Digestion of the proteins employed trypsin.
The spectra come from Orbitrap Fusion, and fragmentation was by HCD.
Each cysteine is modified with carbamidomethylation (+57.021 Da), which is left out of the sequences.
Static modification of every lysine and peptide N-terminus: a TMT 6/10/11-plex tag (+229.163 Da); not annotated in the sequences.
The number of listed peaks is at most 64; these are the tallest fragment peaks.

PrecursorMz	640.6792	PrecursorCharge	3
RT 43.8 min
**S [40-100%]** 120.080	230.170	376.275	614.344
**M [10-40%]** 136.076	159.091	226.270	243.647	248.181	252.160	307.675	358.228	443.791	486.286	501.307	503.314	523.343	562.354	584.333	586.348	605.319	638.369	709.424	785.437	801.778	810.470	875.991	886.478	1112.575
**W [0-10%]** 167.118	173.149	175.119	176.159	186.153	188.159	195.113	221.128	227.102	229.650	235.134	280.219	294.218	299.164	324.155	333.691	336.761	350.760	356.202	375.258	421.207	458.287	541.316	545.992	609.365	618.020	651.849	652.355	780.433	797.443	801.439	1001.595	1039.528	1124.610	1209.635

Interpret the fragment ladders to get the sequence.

The 3+ precursor ion, m/z 640.6792, has neutral mass 1919.016 Da.

Here is the y series, read from the C-terminus and starting from water plus a proton (19.018):
y1 376.275: +357.257 = K(+229.16)
y2 523.343: +147.068 = F
y3 638.369: +115.026 = D
y4 785.437: +147.068 = F
y5 886.478: +101.041 = T
y7 1112.575: +226.097 = a gap consistent with E + P
y8 1209.635: +97.060 = P
Step from the last y ion to MH+: 710.39 = a stretch that the mass alone does not identify

From a start of one proton (1.007), the b ions read from the N-terminal end:
b1 358.228: +357.221 = Q with the terminal +229.16
b2 486.286: +128.058 = Q
b3 614.344: +128.058 = Q

Joining the ladders at b 614.344 and y 1209.635: 97.05 = P

Sequence with mass gaps: QQQPP[gap 226.097]TFDFK.

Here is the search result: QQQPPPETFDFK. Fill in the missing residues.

Gap 226.097 -> PE (226.095)
Its calculated mass is 1919.019 Da, and the precursor gives 1919.016.

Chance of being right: 0.99
Fragment ions: imm F = 120.080, intact tag = 230.170, int(PPE) = 324.155, b1 = 358.228, y1 = 376.275, int(PPPE) = 421.207, a2 = 458.287, b2 = 486.286, y2 = 523.343, a3 = 586.348, y8^2+ = 605.319, b3 = 614.344, y3 = 638.369, y4 = 785.437, y5 = 886.478, y7 = 1112.575, y8 = 1209.635